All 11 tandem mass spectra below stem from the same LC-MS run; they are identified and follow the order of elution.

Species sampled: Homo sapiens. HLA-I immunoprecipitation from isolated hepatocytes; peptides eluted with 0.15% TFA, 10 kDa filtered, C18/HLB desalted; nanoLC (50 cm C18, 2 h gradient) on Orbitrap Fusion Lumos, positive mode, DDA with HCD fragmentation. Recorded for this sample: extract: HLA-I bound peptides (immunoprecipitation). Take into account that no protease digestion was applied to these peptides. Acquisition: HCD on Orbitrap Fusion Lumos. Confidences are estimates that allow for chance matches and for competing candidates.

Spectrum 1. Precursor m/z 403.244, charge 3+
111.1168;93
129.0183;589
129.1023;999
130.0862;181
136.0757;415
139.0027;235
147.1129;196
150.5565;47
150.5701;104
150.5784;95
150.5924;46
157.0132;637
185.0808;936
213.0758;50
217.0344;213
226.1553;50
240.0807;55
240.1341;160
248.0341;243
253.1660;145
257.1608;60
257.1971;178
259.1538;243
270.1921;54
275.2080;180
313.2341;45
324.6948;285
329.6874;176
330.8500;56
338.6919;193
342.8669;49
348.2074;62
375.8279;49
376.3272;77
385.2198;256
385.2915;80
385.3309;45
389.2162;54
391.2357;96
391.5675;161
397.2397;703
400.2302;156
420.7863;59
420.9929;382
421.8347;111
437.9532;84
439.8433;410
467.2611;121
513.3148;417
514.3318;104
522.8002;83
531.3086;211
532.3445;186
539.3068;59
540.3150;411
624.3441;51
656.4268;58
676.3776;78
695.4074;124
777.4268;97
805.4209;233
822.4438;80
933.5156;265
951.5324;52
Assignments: y1 +K 147.1129; y2 +K 275.2080; y4 +EK 532.3445; y5 +Y 695.4074; y5^2 348.2074; b2 +IR 270.1921; b3 +D 385.2198; b4 +K 513.3148; b4^2 257.1608; b5 +Y 676.3776; b5^2 338.6919; b6 +E 805.4209; b7 +K 933.5156; b7^2 467.2611; b8^2 +K 531.3086; y1-18 129.1023; y1-17 130.0862; y2-18 257.1971; y3-18 385.2915; y4-18 514.3318; y8-17^2 539.3068; b2-17 253.1660; b5-18^2 329.6874; b8-17^2 522.8002; a6 777.4268; prec-18^3 397.2397; internal-RDK 400.2302; imm Y 136.0757
Potential peptides:
1. IRDKYEKKK: high, 99%

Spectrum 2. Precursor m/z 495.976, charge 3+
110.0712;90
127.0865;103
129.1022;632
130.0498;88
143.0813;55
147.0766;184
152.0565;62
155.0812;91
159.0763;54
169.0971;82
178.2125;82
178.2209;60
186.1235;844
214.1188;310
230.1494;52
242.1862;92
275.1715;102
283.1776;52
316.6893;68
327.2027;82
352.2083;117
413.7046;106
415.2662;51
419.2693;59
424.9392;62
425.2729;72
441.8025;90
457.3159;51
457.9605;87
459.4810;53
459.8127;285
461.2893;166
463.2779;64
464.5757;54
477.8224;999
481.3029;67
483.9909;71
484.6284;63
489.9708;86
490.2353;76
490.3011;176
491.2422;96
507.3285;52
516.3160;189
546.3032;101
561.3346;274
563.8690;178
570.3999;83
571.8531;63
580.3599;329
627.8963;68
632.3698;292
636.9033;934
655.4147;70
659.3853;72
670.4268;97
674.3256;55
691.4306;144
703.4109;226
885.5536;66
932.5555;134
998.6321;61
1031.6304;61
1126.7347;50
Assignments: y1 +Q 147.0766; y2 +K 275.1715; y5 +GTK 561.3346; y6 +A 632.3698; y6^2 316.6893; y7 +A 703.4109; y7^2 352.2083; y9 +TK 932.5555; y10 +V 1031.6304; y10^2 516.3160; y11^2 +K 580.3599; y12^2 +L 636.9033; y12^3 424.9392; y13^3 +V 457.9605; b2 +NV 214.1188; b3 +L 327.2027; b6 +KVT 655.4147; b13^2 670.4268; y1-17 130.0498; y11-17^2 571.8531; y12-18^2 627.8963; b8-17^2 419.2693; a2 186.1235; prec-18^3 489.9708; prec-17^3 490.3011; internal-AA 143.0813; internal-GT 159.0763; internal-TK 230.1494; internal-LK 242.1862; internal-GTKK 415.2662; internal-KVTK 457.3159; y12^3 M+1 425.2729
Potential peptides:
1. NVLKVTKAAGTKKQ: high, 99%

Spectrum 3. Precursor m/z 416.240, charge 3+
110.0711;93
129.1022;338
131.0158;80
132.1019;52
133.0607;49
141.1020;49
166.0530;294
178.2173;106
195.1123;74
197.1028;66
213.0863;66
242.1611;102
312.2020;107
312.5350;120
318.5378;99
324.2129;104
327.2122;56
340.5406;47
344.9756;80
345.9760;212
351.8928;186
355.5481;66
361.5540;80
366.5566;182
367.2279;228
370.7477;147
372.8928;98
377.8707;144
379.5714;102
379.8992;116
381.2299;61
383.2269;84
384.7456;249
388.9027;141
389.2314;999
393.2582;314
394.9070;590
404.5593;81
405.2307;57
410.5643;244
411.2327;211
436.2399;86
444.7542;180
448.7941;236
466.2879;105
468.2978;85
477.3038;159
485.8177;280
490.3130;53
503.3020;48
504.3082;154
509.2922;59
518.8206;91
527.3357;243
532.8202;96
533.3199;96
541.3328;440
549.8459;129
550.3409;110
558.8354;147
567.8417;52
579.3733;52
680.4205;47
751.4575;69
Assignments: y1 +M[+15.9949] 166.0530; b3 +GRL 327.2122; b4^2 +R 242.1611; b7^2 +ITA 384.7456; b8^2 +K 448.7941; b9^2 +G 477.3038; b10^2 +Q 541.3328; b2-17 197.1028; b4-17 466.2879; b5-17 579.3733; b6-17 680.4205; b7-17 751.4575; b9-18^2 468.2978; b10-17^2 532.8202; prec-64^3 394.9070; prec-17^3 410.5643; b10-17^2 M+1 533.3199
Potential peptides:
1. GRLRITAKGQM[+15.9949]: high, 99%

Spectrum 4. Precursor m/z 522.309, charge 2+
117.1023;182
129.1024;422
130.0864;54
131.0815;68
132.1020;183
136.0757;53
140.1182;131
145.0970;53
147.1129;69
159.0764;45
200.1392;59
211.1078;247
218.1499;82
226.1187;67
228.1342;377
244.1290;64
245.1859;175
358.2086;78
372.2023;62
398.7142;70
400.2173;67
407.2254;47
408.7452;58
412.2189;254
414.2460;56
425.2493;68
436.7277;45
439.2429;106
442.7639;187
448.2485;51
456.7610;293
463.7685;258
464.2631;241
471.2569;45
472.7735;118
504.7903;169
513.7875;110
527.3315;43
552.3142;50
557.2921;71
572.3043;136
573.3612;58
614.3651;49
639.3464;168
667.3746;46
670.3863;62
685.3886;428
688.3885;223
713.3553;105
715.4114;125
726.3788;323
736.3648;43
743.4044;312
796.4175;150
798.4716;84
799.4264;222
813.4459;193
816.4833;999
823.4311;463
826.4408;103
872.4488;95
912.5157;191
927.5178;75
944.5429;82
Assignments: y1 +I 132.1020; y2 +L 245.1859; y5 +KAE 573.3612; y6 +D 688.3885; y7 +K 816.4833; y7^2 408.7452; y8 +Q 944.5429; y8^2 472.7735; b2 +VQ 228.1342; b4 +KD 471.2569; b6 +KA 670.3863; b7 +E 799.4264; b7^2 400.2173; b8 +L 912.5157; b8^2 456.7610; y7-18 798.4716; y8-17 927.5178; y8-18^2 463.7685; y8-17^2 464.2631; b2-17 211.1078; b8-17^2 448.2485; a2 200.1392; internal-KD 244.1290
Potential peptides:
1. VQKDKAELI: high, 99%

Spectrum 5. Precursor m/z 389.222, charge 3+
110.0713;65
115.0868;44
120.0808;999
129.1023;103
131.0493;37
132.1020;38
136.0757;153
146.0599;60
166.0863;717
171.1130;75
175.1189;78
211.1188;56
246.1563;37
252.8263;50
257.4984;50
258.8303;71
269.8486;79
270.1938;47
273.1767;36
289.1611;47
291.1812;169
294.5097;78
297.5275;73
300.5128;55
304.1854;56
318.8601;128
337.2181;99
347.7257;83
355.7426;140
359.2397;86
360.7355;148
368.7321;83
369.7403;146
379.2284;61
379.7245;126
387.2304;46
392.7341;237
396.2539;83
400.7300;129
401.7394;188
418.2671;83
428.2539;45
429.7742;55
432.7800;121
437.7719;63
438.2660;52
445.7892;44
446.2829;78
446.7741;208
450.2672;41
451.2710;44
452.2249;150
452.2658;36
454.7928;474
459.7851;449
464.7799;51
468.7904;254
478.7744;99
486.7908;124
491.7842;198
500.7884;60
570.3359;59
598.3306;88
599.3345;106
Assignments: y1 +F 166.0863; b6^2 401.7394; b7^2 +P 450.2672; b8^2 +T 500.7884; b4-18 570.3359; b6-18^2 392.7341; b8-18^2 491.7842; imm F 120.0808
Potential peptides:
1. RRKM[+15.9949]LTPTF: fairly high, 90%

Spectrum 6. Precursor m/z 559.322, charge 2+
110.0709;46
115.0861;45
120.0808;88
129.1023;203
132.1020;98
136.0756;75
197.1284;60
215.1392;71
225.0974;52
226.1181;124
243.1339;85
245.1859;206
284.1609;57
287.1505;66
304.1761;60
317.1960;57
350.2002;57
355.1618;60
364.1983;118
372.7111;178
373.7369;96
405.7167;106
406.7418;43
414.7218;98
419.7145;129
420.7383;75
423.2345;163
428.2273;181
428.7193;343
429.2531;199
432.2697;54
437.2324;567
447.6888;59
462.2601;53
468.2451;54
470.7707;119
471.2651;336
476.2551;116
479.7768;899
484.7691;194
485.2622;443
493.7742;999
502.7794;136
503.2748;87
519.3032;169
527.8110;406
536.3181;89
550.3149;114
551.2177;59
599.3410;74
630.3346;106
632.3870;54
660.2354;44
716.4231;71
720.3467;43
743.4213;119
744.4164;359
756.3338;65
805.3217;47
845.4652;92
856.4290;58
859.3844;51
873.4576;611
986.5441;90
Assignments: y1 +L 132.1020; y2 +L 245.1859; y5 +PQE 599.3410; b2 +FR 304.1761; b3 +K 432.2697; b4 +S 519.3032; b6 +PQ 744.4164; b6^2 372.7111; b7 +E 873.4576; b7^2 437.2324; b8 +L 986.5441; b8^2 493.7742; y4-17 485.2622; b2-17 287.1505; b6-17^2 364.1983; b7-17 856.4290; b7-18^2 428.2273; b7-17^2 428.7193; b8-18^2 484.7691; a6 716.4231; a7 845.4652; prec-18^2 550.3149; internal-EL-28 215.1392; internal-PQ 226.1181; internal-EL 243.1339; internal-PQE 355.1618; internal-PQEL 468.2451; imm F 120.0808
Potential peptides:
1. FRKSPQELL: high, 99%

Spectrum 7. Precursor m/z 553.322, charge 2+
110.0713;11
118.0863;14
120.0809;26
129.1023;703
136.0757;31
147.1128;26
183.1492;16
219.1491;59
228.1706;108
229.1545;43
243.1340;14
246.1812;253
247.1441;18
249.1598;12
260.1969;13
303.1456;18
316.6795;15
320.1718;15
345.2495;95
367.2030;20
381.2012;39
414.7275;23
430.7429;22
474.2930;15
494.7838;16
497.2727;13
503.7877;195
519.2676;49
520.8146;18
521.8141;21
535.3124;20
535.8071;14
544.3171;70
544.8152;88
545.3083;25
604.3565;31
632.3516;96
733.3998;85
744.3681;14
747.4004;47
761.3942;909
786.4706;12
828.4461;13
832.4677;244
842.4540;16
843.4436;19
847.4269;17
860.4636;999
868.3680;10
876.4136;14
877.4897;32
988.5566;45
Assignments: y1 +V 118.0863; y2 +K 246.1812; y3 +V 345.2495; y4 +E 474.2930; y7 +AQL 786.4706; b2 +YR 320.1718; b4 +AQ 519.2676; b5 +L 632.3516; b5^2 316.6795; b6 +E 761.3942; b6^2 381.2012; b7 +V 860.4636; b8 +K 988.5566; b8^2 494.7838; y2-18 228.1706; y2-17 229.1545; b2-17 303.1456; b6-17 744.3681; b7-18 842.4540; b7-17 843.4436; a5 604.3565; a6 733.3998; a7 832.4677; prec-18^2 544.3171; internal-LE 243.1340; imm Y 136.0757; prec-18^2 M+1 544.8152
Potential peptides:
1. YRAQLEVKV: high, 99%

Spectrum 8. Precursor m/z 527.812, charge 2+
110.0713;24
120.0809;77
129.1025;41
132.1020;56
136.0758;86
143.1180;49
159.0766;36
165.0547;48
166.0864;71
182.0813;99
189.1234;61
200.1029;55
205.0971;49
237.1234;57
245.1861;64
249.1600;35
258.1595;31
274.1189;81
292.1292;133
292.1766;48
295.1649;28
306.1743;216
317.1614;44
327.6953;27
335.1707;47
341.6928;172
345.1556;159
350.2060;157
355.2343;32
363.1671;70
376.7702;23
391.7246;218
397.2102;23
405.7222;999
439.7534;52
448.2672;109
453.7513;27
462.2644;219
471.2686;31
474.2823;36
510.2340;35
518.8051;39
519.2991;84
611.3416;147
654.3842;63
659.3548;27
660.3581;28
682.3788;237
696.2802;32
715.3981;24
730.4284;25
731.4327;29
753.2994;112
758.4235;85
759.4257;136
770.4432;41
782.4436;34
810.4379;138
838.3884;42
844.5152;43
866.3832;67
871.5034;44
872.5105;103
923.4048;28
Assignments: y1 +I 132.1020; y2 +L 245.1861; b4 474.2823; b5 +H 611.3416; b5^2 306.1743; b6 +A 682.3788; b6^2 341.6928; b7 +Q 810.4379; b7^2 405.7222; b8^2 +L 462.2644; y3-18 355.2343; b7-17^2 397.2102; b8-17^2 453.7513; a6 654.3842; a7 782.4436; prec-18^2 518.8051; prec-17^2 519.2991; internal-AQ 200.1029; internal-FG 205.0971; imm H 110.0713; imm F 120.0809
Potential peptides:
1. RLFGHAQLI: high, 99%

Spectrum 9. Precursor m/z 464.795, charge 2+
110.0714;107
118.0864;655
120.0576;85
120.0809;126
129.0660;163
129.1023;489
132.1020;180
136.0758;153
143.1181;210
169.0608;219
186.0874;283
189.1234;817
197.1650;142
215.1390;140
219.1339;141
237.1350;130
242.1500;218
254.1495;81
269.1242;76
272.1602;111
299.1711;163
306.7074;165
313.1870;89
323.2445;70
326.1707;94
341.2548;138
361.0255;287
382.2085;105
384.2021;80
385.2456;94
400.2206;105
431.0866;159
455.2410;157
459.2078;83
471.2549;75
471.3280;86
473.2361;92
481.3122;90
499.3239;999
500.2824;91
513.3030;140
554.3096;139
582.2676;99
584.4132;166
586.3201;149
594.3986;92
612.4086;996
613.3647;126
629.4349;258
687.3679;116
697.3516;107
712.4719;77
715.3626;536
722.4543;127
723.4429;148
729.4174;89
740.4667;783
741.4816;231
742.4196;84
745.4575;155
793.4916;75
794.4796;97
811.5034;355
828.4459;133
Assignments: y1 +V 118.0864; y2 +A 189.1234; b3 +KVL 341.2548; b5 +SA 499.3239; b6 +L 612.4086; b6^2 306.7074; b7 +Q 740.4667; b8 +A 811.5034; y3-18 299.1711; b3-18 323.2445; b5-18 481.3122; b6-18 594.3986; b7-18 722.4543; b7-17 723.4429; b8-18 793.4916; b8-17 794.4796; a5 471.3280; a6 584.4132; a7 712.4719; internal-LQ 242.1500; internal-LSA-18 254.1495; internal-LSA 272.1602; internal-ALQ 313.1870; internal-LSAL 385.2456; internal-SALQ 400.2206
Potential peptides:
1. KVLSALQAV: high, 99%

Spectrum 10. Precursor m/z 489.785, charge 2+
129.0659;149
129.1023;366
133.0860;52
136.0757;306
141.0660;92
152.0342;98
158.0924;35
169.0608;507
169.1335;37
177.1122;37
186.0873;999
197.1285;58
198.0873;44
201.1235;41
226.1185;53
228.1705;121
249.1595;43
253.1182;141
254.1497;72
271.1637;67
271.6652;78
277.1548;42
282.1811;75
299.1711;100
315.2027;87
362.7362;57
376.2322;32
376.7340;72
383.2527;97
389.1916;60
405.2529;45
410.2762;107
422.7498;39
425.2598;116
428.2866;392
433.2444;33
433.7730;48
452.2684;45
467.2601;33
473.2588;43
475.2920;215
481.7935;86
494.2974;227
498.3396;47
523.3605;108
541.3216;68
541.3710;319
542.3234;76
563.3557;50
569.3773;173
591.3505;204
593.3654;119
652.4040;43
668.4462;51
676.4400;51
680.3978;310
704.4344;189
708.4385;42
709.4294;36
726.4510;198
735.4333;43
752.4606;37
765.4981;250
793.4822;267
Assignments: y2 +YA 253.1182; y4 +KL 494.2974; y5 +V 593.3654; y6 +S 680.3978; y7 +L 793.4822; b2 +GQ 186.0873; b3 +L 299.1711; b7 726.4510; y8-18^2 452.2684; b2-17 169.0608; b5-18 467.2601; b7-18 708.4385; b7-17 709.4294; a2 158.0924; internal-LS 201.1235; internal-VK 228.1705; internal-LY-28 249.1595; internal-LY 277.1548; internal-SVK 315.2027; internal-KLY 405.2529; internal-LSVK 428.2866; imm Y 136.0757
Potential peptides:
1. GQLSVKLYA: high, 99%

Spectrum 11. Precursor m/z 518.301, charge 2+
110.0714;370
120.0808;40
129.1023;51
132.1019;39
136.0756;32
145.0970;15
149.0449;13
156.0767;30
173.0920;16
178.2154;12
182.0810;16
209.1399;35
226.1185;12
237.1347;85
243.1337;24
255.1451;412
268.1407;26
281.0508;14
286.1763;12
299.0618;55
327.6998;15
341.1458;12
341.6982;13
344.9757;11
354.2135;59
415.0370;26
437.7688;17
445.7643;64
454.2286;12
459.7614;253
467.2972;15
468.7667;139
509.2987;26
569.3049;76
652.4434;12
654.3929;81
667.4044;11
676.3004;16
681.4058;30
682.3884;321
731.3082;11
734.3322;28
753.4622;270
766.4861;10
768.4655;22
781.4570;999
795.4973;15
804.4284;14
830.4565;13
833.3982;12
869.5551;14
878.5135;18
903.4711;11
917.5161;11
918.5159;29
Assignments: y2 +HV 255.1451; y3 +V 354.2135; y4 +I 467.2972; y7 +TSL 768.4655; b2 +[-17.0265]-QR 268.1407; b5 +TSL 569.3049; b6 +I 682.3884; b6^2 341.6982; b7 +V 781.4570; b8 +H 918.5159; b8^2 459.7614; y2-18 237.1347; a6 654.3929; a7 753.4622; prec-18^2 509.2987; imm H 110.0714
Potential peptides:
1. [-17.0265]-QRTSLIVHV: high, 99%